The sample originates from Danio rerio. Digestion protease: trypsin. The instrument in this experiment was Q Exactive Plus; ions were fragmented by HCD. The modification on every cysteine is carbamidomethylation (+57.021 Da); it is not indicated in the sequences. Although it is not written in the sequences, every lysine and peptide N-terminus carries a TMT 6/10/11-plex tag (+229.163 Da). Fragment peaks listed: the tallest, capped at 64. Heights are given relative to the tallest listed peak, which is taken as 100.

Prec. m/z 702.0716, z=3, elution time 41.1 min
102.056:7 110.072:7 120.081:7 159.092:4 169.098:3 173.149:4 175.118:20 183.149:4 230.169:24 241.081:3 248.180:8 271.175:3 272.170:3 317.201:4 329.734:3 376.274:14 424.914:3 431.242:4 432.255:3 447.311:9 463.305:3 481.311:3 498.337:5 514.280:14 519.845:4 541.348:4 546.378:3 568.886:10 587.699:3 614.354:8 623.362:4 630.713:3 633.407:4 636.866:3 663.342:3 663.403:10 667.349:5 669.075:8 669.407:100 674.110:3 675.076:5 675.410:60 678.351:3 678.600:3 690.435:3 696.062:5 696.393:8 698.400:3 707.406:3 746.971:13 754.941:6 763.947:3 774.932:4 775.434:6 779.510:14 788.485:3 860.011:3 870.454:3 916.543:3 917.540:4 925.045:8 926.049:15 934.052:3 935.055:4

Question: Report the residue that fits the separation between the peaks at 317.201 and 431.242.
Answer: gap=114.041; residue=asparagine (N); residue mass=114.043

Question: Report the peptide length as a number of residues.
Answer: 14 residues.

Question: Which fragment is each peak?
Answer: 175.118 -> y1, 498.337 -> y4, 779.510 -> y7, 568.886 -> y8 2+, 633.407 -> y9 2+, 690.435 -> y10 2+, 746.971 -> y11 2+, 317.201 -> b1, 431.242 -> b2, 663.342 -> b7 2+, 271.175 -> y2-NH3, 481.311 -> y4-NH3, 788.485 -> y12-H3PO4 2+, 514.280 -> b3-H3PO4, 870.454 -> b6-H3PO4, 614.354 -> b7-H3PO4 2+, 698.400 -> b9-H3PO4 2+, 754.941 -> b10-H3PO4 2+, 860.011 -> b12-H3PO4 2+, 916.543 -> b13-H3PO4 2+, 669.407 -> parent-H3PO4 3+, 696.062 -> parent-H2O 3+, 696.393 -> parent-NH3 3+, 169.098 -> internal-PA, 102.056 -> imm(E), 230.169 -> intact tag

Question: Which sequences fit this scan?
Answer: SNT(+79.97)LNEKPALPIIR (firm)